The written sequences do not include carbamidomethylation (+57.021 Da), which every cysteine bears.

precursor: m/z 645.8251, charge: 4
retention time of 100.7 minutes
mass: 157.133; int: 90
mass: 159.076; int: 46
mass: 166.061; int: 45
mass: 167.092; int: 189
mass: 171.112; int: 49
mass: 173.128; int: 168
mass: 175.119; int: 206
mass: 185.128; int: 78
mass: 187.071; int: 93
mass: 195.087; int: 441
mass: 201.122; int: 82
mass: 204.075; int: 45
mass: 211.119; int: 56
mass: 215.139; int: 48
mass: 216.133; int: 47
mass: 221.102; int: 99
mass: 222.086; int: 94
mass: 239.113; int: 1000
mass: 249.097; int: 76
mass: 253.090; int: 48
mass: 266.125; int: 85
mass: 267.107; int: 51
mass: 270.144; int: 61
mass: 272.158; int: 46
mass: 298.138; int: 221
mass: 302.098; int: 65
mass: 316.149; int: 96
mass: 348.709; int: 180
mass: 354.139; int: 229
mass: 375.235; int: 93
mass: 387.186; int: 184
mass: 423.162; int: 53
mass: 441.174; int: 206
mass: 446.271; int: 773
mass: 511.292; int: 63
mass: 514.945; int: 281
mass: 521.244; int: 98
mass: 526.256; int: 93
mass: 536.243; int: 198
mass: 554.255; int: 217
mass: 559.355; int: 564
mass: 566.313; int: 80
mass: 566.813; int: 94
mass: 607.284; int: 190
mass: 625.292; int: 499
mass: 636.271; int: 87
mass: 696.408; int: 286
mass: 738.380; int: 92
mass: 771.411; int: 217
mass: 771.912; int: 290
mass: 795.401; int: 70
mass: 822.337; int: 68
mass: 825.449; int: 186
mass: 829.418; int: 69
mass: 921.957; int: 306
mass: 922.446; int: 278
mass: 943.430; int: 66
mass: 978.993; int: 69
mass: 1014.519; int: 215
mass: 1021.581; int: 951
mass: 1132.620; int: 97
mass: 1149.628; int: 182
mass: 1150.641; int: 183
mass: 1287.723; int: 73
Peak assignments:
  239.113 b2
  1021.581 y9
  446.271 y4
  559.355 y5
  625.292 b6
  921.957 y17^2
  771.912 y14^2+i
  696.408 y6
  354.139 b3
  298.138 internal DSI-H2O
  554.255 b5
  771.411 y14^2
  175.119 y1
  441.174 b4
  536.243 b5-H2O
  607.284 b6-H2O
  825.449 y7
  387.186 internal DSIA
  1150.641 y10+i
  1149.628 y10
  348.709 y6^2
  173.128 internal SI-CO
  221.102 b2-H2O
  1132.620 y10-NH3
  316.149 internal DSI
  566.813 y10-NH3^2
  187.071 internal GE
  526.256 a5
  375.235 y3
  738.380 b7
  157.133 internal IA-CO
  266.125 internal HQ
  201.122 internal SI
  566.313 y10-H2O^2
  185.128 internal IA
  249.097 internal EH-H2O
  795.401 b8
  302.098 internal GED
  511.292 y9^2
  211.119 a2
  423.162 b4-H2O
  267.107 internal EH
  171.112 internal LG
  253.090 internal HD
  272.158 internal SIA
  159.076 internal AS
Match: THDSIALGEDGPTHQPVEHIASLR (confidence 0.99)
PTMs: none | Precursor error: -0.6 ppm | Explained intensity: 80% | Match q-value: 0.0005 | Specificity: one end was not made by the enzyme | Order not fixed by the main ion series: T1-H2, E9-D10, G11-H14, P16-V17, S22-L23

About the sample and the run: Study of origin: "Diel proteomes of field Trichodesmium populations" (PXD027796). Conditions of this sample: organism: Trichodesmium; material: colonies of mixed morphology; setting: open ocean surface, subtropical Atlantic; extract: SDS protein extract, tryptic digest. The digest was prepared with trypsin. Tandem mass spectra were obtained on Q Exactive HF.